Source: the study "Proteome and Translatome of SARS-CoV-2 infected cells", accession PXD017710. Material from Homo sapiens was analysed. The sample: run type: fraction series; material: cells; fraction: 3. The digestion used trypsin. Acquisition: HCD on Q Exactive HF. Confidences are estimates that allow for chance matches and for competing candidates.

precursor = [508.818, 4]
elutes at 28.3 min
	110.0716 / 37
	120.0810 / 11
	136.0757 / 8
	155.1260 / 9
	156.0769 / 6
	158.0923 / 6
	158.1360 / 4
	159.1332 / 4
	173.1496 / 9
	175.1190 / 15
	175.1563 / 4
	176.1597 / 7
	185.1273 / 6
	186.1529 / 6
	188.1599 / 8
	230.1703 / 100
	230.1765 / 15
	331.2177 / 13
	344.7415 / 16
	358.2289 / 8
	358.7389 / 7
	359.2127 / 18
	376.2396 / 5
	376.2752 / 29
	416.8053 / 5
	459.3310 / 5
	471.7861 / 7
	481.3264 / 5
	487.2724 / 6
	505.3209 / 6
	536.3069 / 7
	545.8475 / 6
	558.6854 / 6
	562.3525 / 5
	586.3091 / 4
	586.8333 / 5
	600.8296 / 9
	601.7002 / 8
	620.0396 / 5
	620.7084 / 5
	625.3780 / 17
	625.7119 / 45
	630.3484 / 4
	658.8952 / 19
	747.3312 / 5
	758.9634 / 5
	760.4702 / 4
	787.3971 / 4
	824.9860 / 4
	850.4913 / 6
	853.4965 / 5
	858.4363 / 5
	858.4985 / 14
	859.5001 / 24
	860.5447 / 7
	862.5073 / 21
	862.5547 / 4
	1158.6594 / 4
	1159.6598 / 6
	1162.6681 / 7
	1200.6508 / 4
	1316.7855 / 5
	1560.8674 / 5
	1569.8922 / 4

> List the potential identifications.
(+229.16)-EK(+229.16)PEEEVK(+229.16)K(+229.16)
Certainty: 99%

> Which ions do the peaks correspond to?
intact tag 230.17 | a1 331.22 | b2^2+ 358.74 | b1 359.21 | y1 376.28 | y3^2+ 416.81 | b4^2+ 471.79 | y4^2+ 481.33 | b5^2+ 536.31 | y5^2+ 545.85 | y8^3+ 558.69 | b6^2+ 600.83 | y7^2+ 658.90 | b6 1200.65 | y7 1316.79

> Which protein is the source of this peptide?
Spliceosome-associated protein CWC27 homolog (CWC27, Q6UX04), residues 185 to 193.